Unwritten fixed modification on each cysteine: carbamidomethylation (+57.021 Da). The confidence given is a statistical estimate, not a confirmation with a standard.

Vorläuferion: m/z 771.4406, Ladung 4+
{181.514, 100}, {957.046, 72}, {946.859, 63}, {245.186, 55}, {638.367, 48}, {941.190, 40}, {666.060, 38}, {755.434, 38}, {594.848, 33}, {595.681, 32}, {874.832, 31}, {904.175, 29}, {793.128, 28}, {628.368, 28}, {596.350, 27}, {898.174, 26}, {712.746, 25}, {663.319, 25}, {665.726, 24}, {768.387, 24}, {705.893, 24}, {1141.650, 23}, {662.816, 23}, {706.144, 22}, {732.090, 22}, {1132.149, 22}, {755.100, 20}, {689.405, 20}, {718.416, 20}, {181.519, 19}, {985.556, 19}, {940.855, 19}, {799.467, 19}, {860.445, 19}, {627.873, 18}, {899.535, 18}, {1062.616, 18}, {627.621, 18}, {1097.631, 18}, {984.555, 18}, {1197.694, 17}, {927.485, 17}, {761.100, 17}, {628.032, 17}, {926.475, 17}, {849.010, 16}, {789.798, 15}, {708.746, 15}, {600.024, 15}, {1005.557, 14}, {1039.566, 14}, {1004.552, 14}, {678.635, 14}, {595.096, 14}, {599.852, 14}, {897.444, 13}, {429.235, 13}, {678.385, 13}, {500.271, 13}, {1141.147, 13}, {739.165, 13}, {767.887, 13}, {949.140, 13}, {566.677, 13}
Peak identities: 245.186 = y(2) | 985.556 = y(29) 3+ | 799.467 = b(17) 2+ | 849.010 = b(18) 2+ | 899.535 = b(19) 2+ | 600.024 = b(19) 3+ | 957.046 = b(20) 2+ | 638.367 = b(20) 3+ | 1097.631 = b(23) 2+ | 732.090 = b(23) 3+ | 1141.147 = b(24) 2+ | 761.100 = b(24) 3+ | 1197.694 = b(25) 2+ | 874.832 = b(27) 3+ | 946.859 = b(29) 3+ | 984.555 = b(30) 3+ | 1132.149 = b(24)-H2O 2+ | 429.235 = internal SLLD | 1141.650 = b(24) 2+ M+1
Proposed peptides:
1) GAPSGLKPALKKPAPPSVTDPLASLLDSELL [fairly confident]
Precursor error: +0.2 ppm; Backbone bonds with an ion: 11 of 30; Source protein: WW domain-containing protein (CHLRE_01g009300v5, A0A2K3E5C9); Organism: Chlamydomonas reinhardtii; Precursor neutral mass: 3081.733 Da; Order taken from the database: G1-A2, P3-S17, P21-A23, L26-D27, S28-E29

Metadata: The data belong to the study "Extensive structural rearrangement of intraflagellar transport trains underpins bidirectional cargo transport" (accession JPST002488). Species of origin: Chlamydomonas reinhardtii. Recorded for this sample: strain: CC-4422 (dhc1b-3, mt+); genotype: dhc1b-3 temperature-sensitive dynein-2 heavy chain mutant; material: cilia; treatment: 34 °C for 10 hours, in situ DSSO cross-linking; medium: Tris-acetate-phosphate (TAP); extract: DSSO cross-linked peptides, size exclusion chromatography fraction; fraction: SEC B2. Digestion protease: trypsin. Data acquired on Orbitrap Eclipse.